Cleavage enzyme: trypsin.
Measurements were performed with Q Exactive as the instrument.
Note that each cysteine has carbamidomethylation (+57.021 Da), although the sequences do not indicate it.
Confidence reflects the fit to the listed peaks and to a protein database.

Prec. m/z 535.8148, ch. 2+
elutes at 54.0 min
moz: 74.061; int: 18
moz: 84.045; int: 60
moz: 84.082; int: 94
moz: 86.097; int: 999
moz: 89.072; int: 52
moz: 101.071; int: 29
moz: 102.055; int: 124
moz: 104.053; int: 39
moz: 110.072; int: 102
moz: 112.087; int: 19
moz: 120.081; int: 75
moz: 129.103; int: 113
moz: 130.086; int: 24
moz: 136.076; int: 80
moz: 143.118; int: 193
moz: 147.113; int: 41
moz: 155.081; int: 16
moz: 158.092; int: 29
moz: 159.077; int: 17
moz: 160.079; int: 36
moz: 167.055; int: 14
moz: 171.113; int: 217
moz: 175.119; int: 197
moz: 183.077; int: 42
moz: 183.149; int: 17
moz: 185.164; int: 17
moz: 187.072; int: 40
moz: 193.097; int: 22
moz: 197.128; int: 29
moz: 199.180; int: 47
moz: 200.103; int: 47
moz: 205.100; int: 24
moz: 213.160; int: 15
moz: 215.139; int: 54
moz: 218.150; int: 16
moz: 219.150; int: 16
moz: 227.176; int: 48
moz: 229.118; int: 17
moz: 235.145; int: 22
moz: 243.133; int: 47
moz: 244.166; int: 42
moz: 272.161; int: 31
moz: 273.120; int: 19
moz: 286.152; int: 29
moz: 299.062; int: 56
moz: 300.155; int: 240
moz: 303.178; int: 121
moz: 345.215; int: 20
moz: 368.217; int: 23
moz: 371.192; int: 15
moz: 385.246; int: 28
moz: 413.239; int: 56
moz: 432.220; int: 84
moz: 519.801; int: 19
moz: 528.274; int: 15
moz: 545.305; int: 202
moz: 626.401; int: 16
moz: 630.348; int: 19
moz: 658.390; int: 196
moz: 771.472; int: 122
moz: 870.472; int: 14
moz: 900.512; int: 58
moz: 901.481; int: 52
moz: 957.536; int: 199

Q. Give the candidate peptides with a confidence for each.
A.
1) IGELLLEQR | 0.99

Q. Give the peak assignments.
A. 86.10 imm L/I, 300.16 b3, 171.11 b2, 545.31 y4, 957.54 y8, 175.12 y1, 658.39 y5, 143.12 a2, 102.06 imm E, 771.47 y6, 303.18 y2, 432.22 y3, 84.05 imm E-H2O, 900.51 y7, 413.24 b4, 215.14 int EL-CO, 227.18 int LL, 243.13 int EL, 199.18 int LL-CO, 187.07 int GE, 272.16 a3, 101.07 imm Q, 158.09 y1-NH3, 286.15 y2-NH3, 385.25 a4, 112.09 imm R-NH3, 159.08 int GE-CO, 528.27 y4-NH3, 371.19 int LEQ

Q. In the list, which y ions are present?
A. y1, y2, y3, y4, y5, y6, y7 and y8.

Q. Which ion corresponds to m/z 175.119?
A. m/z 175.119 corresponds to y1, i.e. the last residue (R), charge 1+.